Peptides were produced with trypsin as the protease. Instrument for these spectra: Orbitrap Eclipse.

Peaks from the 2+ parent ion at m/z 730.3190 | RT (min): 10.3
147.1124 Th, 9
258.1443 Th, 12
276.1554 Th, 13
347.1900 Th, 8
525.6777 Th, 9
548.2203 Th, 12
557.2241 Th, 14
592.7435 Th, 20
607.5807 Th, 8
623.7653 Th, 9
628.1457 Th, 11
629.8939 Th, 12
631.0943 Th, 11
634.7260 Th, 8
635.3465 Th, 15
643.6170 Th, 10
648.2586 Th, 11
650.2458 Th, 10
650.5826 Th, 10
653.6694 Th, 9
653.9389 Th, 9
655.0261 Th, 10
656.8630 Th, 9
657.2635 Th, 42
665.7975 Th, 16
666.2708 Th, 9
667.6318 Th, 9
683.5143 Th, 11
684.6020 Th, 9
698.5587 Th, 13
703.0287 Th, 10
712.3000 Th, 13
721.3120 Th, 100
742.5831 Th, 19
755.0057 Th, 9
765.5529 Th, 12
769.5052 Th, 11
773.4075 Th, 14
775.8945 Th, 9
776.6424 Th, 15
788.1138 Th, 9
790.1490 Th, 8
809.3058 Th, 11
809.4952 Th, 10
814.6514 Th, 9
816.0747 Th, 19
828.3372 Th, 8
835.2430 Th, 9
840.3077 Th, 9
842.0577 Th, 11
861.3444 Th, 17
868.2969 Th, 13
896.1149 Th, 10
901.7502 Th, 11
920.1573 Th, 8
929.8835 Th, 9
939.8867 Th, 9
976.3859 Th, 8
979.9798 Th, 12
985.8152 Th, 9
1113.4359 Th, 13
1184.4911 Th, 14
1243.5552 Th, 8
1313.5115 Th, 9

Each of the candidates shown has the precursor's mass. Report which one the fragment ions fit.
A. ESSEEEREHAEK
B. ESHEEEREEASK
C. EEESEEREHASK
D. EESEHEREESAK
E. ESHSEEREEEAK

(A)
A count of matched b and y ions gives 12 for A, 5 for B, 4 for C, 4 for D and 8 for E.

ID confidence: 0.99
Fragment assignments: {"721.31": "prec-H2O++", "657.26": "b11++", "592.74": "b10++", "665.80": "y11++", "1184.49": "b10", "557.22": "b9++", "1113.44": "b9", "276.16": "y2", "548.22": "b9-H2O++", "258.14": "y2-H2O", "648.26": "b11-H2O++", "147.11": "y1", "1313.51": "b11", "347.19": "y3", "976.39": "b8", "1243.56": "y10"}